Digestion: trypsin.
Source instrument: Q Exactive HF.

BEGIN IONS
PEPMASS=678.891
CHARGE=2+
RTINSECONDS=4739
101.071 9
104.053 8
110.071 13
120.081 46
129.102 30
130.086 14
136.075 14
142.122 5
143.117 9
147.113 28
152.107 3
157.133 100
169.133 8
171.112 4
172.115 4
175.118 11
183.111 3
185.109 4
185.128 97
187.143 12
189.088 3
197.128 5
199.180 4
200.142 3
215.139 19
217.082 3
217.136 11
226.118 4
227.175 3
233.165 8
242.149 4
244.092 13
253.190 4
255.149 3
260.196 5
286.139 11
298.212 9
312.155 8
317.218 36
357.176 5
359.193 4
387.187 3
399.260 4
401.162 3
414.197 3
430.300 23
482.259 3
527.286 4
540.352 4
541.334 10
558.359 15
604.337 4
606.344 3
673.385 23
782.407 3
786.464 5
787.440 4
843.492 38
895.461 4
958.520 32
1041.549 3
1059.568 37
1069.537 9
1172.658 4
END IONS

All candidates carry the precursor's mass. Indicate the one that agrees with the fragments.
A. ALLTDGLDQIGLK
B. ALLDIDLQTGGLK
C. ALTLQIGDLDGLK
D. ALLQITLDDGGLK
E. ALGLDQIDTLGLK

A
The matched b and y ions number 14 for A, 7 for B, 8 for C, 8 for D and 7 for E.

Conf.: firm
Explained peaks: 147.113 y1, 260.196 y2, 317.218 y3, 430.300 y4, 558.359 y5, 673.385 y6, 786.464 y7, 843.492 y8, 958.520 y9, 1059.568 y10, 1172.658 y11, 185.128 b2, 298.212 b3, 399.260 b4, 129.102 y1-H2O, 130.086 y1-NH3, 541.334 y5-NH3, 1041.549 y10-H2O, 157.133 a2, 143.117 int. GL-CO, 171.112 int. GL, 187.143 int. LT-CO, 189.088 int. TD-CO, 197.128 int. LT-H2O, 199.180 int. LL-CO, 215.139 int. LT, 217.082 int. TD, 227.175 int. LL, 242.149 int. QI, 244.092 int. DQ, 286.139 int. DGL, 357.176 int. LDQ, 387.187 int. LTDG, 414.197 int. GLDQ, 101.071 imm Q